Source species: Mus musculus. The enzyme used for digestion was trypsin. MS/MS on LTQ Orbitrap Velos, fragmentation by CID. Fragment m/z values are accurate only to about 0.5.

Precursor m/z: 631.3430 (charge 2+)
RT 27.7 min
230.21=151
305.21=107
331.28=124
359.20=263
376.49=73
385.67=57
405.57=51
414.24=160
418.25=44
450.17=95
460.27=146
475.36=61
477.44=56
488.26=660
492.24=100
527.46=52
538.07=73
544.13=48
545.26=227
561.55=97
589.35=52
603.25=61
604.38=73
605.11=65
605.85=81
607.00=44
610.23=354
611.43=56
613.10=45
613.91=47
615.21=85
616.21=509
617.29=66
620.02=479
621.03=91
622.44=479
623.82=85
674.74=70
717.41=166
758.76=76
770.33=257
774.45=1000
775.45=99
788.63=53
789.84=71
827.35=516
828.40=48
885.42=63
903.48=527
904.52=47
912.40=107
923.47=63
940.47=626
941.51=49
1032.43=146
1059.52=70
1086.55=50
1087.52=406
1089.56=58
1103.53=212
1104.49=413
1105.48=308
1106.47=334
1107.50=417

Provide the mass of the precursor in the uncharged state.
The neutral mass is 1260.671 Da, from (m/z − 1.00728) × 2.

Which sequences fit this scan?
- [TMT6plex]-EEGPQGLFR (prob. 99%)

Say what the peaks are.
{"774.45": "y(7)", "488.26": "b(2)", "940.47": "b(7)", "903.48": "y(8)", "827.35": "b(6)", "622.44": "parent-18(2+)", "1087.52": "b(8)", "359.20": "b(1)", "770.33": "b(5)", "545.26": "b(3)", "717.41": "y(6)", "460.27": "a(2)", "331.28": "a(1)", "305.21": "y(2)-17", "492.24": "y(4)", "775.45": "y(7) 13C", "1059.52": "a(8)", "923.47": "b(7)-17", "885.42": "y(8)-18", "603.25": "y(5)-17", "941.51": "b(7) 13C", "828.40": "b(6) 13C", "904.52": "y(8) 13C", "418.25": "y(3)-17"}

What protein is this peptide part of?
Solute carrier family 25 member 45 (Slc25a45, Q8CFJ7), residues 157 to 165.

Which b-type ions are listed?
b1, b2, b3, b5, b6, b7 and b8.